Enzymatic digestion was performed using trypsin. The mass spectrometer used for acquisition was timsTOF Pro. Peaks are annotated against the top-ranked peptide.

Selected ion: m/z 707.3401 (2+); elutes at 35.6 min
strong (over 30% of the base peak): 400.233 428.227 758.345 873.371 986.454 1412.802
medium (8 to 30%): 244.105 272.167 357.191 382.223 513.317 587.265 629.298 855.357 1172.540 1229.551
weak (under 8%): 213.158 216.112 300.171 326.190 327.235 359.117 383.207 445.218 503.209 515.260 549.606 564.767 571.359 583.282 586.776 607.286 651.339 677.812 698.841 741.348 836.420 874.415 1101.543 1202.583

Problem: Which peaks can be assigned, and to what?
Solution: 873.371 [y7], 986.454 [y8], 758.345 [y6], 428.227 [b4], 400.233 [y3], 1229.551 [y10], 272.167 [y2], 629.298 [y5], 382.223 [y3-H2O], 357.191 [int(LGW)], 1172.540 [y9], 855.357 [y7-H2O], 515.260 [y4], 698.841 [p-NH3(2+)], 300.171 [int(WL)], 586.776 [y9(2+)], 383.207 [y3-NH3], 359.117 [int(DEN)]

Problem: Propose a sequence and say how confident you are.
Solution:
#1 ALGWLDENDQPR (99%)

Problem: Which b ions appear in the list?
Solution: b4.